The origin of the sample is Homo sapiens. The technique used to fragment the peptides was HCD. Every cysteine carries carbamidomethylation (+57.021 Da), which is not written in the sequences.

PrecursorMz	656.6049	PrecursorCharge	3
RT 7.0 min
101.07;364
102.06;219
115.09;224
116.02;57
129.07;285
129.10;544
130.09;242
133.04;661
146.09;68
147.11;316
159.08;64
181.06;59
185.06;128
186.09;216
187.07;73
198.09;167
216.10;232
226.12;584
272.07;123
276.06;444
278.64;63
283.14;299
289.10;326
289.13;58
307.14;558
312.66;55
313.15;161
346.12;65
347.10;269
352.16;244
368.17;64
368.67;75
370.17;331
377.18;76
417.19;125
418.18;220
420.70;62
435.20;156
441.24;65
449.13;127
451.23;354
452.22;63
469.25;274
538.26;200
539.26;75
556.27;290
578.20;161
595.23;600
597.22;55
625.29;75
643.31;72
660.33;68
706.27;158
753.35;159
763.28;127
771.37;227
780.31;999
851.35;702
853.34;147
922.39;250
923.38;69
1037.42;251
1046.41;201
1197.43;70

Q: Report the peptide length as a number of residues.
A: Residue count: 18.

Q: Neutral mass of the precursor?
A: A neutral mass of 1966.793 Da follows from (m/z − 1.00728) × 3.

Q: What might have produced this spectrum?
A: PQGSVSSQCDAAGQCQCK [99%]

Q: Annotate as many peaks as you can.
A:
m/z 101.07: Q immonium
m/z 129.07: int AG
m/z 129.10: y1-H2O
m/z 130.09: y1-NH3
m/z 133.04: C(cam) immonium
m/z 147.11: y1
m/z 159.08: int DA-CO
m/z 186.09: int QG
m/z 187.07: int DA
m/z 198.09: int SQ-H2O
m/z 216.10: int SQ
m/z 226.12: b2
m/z 276.06: int CD
m/z 283.14: b3
m/z 289.10: int QC
m/z 307.14: y2
m/z 346.12: int GQC
m/z 347.10: int CDA
m/z 352.16: b4-H2O
m/z 370.17: b4
m/z 417.19: y3-H2O
m/z 418.18: y3-NH3
m/z 435.20: y3
m/z 441.24: a5
m/z 449.13: int CQC
m/z 451.23: b5-H2O
m/z 469.25: b5
m/z 538.26: b6-H2O
m/z 539.26: b6-NH3
m/z 556.27: b6
m/z 578.20: y4-NH3
m/z 595.23: y4
m/z 625.29: b7-H2O
m/z 643.31: b7
m/z 706.27: y5-NH3
m/z 753.35: b8-H2O
m/z 763.28: y6-NH3
m/z 771.37: b8
m/z 780.31: y6
m/z 851.35: y7
m/z 922.39: y8
m/z 1037.42: y9
m/z 1046.41: b10
m/z 1197.43: y10

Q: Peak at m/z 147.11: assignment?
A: The peak at m/z 147.11 is assigned to y1, which represents the last residue (K), charge 1+.

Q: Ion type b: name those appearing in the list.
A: b2, b3, b4, b5, b6, b7, b8 and b10.

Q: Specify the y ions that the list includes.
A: y1, y2, y3, y4, y6, y7, y8, y9 and y10.

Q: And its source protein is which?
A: Basement membrane-specific heparan sulfate proteoglycan core protein (HSPG2, P98160), residues 1279 to 1296.